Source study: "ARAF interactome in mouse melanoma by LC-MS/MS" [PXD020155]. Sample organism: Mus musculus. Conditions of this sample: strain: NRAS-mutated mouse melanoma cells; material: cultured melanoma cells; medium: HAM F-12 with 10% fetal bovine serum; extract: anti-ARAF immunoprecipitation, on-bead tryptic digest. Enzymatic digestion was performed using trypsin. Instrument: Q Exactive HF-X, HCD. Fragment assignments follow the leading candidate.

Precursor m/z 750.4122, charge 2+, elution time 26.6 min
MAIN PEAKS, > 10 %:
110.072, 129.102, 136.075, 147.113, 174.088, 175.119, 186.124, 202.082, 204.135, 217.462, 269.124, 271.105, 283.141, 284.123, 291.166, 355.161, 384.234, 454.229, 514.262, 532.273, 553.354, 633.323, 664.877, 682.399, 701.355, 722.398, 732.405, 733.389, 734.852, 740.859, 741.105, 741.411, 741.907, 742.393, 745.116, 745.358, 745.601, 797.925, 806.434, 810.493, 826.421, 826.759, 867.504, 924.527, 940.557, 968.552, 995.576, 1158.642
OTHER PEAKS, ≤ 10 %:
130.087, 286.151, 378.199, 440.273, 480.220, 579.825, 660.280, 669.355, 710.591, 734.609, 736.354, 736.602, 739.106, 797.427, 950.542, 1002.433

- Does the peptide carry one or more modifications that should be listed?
  None to report.

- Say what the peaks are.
  y1 147.113; y2 204.135; y3 291.166; y4 378.199; y6 532.273; y7 633.323; b3 384.234; b8 867.504; b9 968.552; y1-H2O 129.102; y1-NH3 130.087; y2-H2O 186.124; y6-H2O 514.262; b9-H2O 950.542; a9 940.557; precursor-H2O²⁺ 741.411; precursor-NH3²⁺ 741.907

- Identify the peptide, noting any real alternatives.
  QVRPVSTVTPGSSGK
Reliability: very strong